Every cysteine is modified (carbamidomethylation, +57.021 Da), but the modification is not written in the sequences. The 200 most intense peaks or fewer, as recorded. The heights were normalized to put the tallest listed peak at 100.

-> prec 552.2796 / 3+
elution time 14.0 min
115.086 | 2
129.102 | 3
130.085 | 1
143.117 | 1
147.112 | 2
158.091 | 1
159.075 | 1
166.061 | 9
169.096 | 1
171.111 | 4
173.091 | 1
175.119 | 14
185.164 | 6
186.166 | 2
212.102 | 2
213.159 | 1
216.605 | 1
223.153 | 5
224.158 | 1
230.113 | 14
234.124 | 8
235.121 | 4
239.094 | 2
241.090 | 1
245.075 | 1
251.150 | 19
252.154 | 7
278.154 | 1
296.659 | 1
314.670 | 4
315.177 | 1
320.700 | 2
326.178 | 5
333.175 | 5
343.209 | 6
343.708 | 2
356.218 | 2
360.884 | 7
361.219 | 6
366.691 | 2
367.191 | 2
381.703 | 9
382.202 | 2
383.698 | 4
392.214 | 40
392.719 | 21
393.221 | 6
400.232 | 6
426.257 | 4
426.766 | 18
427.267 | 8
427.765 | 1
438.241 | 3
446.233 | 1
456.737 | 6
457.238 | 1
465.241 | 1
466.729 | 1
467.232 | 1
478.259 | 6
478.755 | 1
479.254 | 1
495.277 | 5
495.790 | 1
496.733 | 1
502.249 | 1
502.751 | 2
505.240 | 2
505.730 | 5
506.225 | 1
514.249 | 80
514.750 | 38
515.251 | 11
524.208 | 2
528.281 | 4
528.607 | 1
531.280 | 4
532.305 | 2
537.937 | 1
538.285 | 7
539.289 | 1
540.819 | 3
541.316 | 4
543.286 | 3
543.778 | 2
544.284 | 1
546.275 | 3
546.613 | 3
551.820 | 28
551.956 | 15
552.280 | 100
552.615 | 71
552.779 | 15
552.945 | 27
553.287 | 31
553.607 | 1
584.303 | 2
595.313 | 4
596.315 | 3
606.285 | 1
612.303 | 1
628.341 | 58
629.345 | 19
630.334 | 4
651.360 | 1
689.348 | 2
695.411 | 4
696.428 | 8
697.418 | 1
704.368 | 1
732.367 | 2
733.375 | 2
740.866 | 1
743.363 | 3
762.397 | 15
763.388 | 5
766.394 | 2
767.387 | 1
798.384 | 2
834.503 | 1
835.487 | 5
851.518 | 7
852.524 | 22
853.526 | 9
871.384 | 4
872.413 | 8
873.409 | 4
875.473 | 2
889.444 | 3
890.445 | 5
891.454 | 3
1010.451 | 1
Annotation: GL-CO internal 143.117, y1-NH3 158.091, PA internal 169.096, GL internal 171.111, y1 175.119, DE internal 245.075, b6^2 278.154, y6^2 314.670, y3-NH3 326.178, y3 343.209, b8-NH3^2 383.698, b8^2 392.214, b8^2 M+1 392.719, b8^2 M+2 393.221, b9^2 456.737, b9^2 M+1 457.238, b10-H2O^2 505.240, b10-NH3^2 505.730, b10^2 514.249, b10^2 M+1 514.750, b10^2 M+2 515.251, y5 531.280, b6-NH3 538.285, b6-NH3 M+1 539.289, precursor-H2O^3 546.275, precursor-H2O^3 M+1 546.613, precursor^3 552.280, precursor^3 M+1 552.615, precursor^3 M+2 552.945, b12^2 606.285, y6 628.341, y6 M+1 629.345, b7-NH3 651.360, b15^2 740.866, y7 743.363, b8-NH3 766.394, y8 872.413, y8 M+1 873.409, b10-NH3 1010.451
Shortlist:
1. RRGGAGLDEDPSTPAR: near certain
PTMs: none
Formula: C66H111N25O25
Precursor error: -0.8 ppm
Explained intensity: 57%
Bonds covered: 8 of 15
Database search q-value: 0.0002
Protein match: Aldoketoreductase (FRAAL5526, Q0REF1)
Protein's organism: Frankia alni
Neutral mass: 1653.817 Da
Order not shown by the fragments: R1-G6, L7-D8, P14-A15

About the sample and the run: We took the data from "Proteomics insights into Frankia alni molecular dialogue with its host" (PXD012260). Source organism: Frankia alni ACN14a. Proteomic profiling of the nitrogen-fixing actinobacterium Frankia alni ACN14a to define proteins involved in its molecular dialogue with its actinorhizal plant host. Digestion enzyme: trypsin. The experiment used Q Exactive as its mass spectrometer.